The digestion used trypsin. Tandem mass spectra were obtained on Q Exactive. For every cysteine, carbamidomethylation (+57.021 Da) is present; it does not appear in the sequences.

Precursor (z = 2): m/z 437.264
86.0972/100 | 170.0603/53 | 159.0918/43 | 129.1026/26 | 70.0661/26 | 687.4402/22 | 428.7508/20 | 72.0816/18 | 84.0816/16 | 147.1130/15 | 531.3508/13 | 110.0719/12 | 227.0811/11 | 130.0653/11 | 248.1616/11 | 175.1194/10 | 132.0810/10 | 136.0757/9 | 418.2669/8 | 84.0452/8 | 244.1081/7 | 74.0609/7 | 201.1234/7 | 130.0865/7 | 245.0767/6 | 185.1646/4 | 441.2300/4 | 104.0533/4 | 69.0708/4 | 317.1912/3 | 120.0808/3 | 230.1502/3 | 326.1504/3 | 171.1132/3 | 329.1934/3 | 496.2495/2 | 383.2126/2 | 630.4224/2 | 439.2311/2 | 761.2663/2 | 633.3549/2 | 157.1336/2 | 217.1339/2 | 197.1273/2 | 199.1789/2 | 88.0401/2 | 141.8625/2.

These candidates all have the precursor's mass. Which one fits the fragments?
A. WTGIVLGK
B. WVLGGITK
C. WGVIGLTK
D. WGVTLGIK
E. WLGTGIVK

Option: C; peptide: WGVIGLTK. Ion types: b and y; matched: 2 for A, 4 for B, 7 for C, 5 for D and 2 for E.

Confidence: 0.99
Fragment matches:
- 147.1130: y1
- 248.1616: y2
- 418.2669: y4
- 531.3508: y5
- 630.4224: y6
- 687.4402: y7
- 244.1081: b2
- 129.1026: y1-H2O
- 130.0865: y1-NH3
- 230.1502: y2-H2O
- 201.1234: y4-NH3++
- 428.7508: p-NH3++
- 171.1132: int IG
- 72.0816: V immonium
- 74.0609: T immonium
- 84.0816: K-NH3 immonium
- 86.0972: L/I immonium
- 159.0918: W immonium